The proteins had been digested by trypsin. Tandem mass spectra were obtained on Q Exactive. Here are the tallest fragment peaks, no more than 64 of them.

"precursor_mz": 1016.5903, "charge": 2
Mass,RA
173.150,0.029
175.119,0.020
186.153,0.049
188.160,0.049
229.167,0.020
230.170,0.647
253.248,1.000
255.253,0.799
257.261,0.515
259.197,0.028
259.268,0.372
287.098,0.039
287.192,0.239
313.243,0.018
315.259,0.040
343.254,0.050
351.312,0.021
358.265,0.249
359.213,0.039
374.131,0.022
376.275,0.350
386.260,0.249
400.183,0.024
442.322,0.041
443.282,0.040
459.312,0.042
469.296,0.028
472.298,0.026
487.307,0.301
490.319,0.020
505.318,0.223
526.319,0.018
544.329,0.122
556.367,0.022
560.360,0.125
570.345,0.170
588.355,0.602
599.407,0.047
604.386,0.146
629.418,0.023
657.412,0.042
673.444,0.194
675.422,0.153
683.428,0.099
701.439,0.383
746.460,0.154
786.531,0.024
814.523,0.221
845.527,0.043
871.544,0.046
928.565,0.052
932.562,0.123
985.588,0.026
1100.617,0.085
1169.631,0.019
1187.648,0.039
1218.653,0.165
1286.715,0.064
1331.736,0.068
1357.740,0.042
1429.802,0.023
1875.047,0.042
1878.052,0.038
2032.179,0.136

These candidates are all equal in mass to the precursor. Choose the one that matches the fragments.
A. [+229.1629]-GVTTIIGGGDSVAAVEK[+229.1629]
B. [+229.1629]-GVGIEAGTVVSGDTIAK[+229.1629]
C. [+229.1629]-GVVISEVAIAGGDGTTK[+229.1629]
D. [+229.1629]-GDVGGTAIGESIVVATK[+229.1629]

Selected: A, [+229.1629]-GVTTIIGGGDSVAAVEK[+229.1629]. Matching b and y ions: 22 for A, 5 for B, 3 for C and 2 for D.

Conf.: 99%
Labelled peaks:
ion	m/z
y1	376.28
y2	505.32
y3	604.39
y4	675.42
y5	746.46
y6	845.53
y7	932.56
y11	1218.65
y12	1331.74
b1	287.19
b2	386.26
b3	487.31
b4	588.36
b5	701.44
b6	814.52
b7	871.54
b8	928.57
b9	985.59
b10	1100.62
b11	1187.65
b12	1286.72
b13	1357.74
y4-H2O	657.41
b3-H2O	469.30
b4-H2O	570.35
b5-H2O	683.43
b11-H2O	1169.63
a1	259.20
a2	358.27
a3	459.31
a4	560.36
a5	673.44
a6	786.53
prec	2032.18
internal GGGD	287.10
whole tag	230.17